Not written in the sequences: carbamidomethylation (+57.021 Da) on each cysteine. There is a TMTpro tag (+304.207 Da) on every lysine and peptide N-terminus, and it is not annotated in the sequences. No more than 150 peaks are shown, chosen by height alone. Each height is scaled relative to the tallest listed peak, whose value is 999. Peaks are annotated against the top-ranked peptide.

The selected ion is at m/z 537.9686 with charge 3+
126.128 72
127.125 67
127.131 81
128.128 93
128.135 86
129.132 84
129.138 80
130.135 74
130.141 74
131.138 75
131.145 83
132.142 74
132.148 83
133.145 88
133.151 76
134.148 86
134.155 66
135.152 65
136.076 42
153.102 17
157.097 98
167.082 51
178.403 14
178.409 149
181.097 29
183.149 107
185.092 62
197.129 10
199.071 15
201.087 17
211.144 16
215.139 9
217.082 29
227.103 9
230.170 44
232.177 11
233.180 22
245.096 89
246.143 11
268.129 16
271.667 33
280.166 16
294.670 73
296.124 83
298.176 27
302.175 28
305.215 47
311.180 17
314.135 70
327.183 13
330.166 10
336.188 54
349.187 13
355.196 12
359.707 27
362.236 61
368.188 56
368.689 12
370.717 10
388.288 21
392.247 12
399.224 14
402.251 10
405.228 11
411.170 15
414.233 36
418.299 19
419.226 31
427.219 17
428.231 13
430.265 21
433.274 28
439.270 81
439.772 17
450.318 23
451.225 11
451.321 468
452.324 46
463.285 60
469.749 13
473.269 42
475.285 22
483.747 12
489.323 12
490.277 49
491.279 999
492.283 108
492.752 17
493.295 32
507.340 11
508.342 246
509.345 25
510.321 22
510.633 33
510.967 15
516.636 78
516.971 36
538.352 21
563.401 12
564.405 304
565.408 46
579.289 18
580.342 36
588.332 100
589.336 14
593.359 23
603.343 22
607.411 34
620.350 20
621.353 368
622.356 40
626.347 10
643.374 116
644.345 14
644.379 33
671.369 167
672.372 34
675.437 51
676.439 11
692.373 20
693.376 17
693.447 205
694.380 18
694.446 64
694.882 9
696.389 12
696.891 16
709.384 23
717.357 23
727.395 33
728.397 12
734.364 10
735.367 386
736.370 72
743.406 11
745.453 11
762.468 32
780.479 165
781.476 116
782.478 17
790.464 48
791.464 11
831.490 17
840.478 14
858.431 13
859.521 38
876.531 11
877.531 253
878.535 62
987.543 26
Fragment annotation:
tag reporter 126.13
tag reporter 127.13
tag reporter 127.13
tag reporter 128.13
tag reporter 128.14
tag reporter 129.13
tag reporter 129.14
tag reporter 130.14
tag reporter 130.14
tag reporter 131.14
tag reporter 131.15
tag reporter 132.14
tag reporter 132.15
tag reporter 133.15
tag reporter 133.15
tag reporter 134.15
tag reporter 134.16
tag reporter 135.15
PS-CO internal 157.10
PS-H2O internal 167.08
PS internal 185.09
SE-H2O internal 199.07
SE internal 217.08
EP internal 227.10
PM[+15.9949] internal 245.10
PSE-H2O internal 296.12
cleaved tag 305.22
PSE internal 314.14
SEL internal 330.17
b_1 362.24
PSEL internal 427.22
y_5-H2O++ 430.27
y_5++ 439.27
y_5++ iso1 439.77
y_1 451.32
y_1 iso1 452.32
a_2 463.29
b_2-H2O 473.27
b_2 491.28
b_2 iso1 492.28
p-CH4SO+++ 516.64
p-CH4SO+++ iso1 516.97
y_2 564.41
y_2 iso1 565.41
b_3 588.33
b_3 iso1 589.34
b_4-CH4SO 671.37
b_4-CH4SO iso1 672.37
y_3-H2O 675.44
y_3-H2O iso1 676.44
y_3 693.45
y_3 iso1 694.45
b_4-H2O 717.36
b_4 735.37
b_4 iso1 736.37
y_4-H2O 762.47
y_4 780.48
y_4 iso1 781.48
y_4 iso2 782.48
y_5-H2O 859.52
y_5 877.53
y_5 iso1 878.54
What it could be:
* GEPM[+15.9949]PSELK	99%
Modified residues: oxidation on M4
Elemental formula: C58[13C]14H120N12[15N]4O22S
Precursor mass error: +0.3 ppm
Bond coverage: 8 of 8
Species: Homo sapiens
Measured neutral mass: 1610.884 Da

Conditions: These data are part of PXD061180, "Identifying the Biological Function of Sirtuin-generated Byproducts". Source species: Homo sapiens. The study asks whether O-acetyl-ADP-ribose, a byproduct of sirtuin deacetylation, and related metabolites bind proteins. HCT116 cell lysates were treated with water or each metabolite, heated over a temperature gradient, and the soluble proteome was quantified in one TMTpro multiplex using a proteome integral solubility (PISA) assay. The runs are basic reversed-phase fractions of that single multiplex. Experimental condition: strain: HCT116; material: cell lysate; extract: soluble fraction after 48-58 °C heat gradient; multiplexed treatments: water control, O-acetyl-ADP-ribose, ADP-ribose, nicotinamide, NAD, AMP (1 mM each). The proteins were cleaved with trypsin. Note that the data were acquired on Orbitrap Fusion Lumos with HCD fragmentation.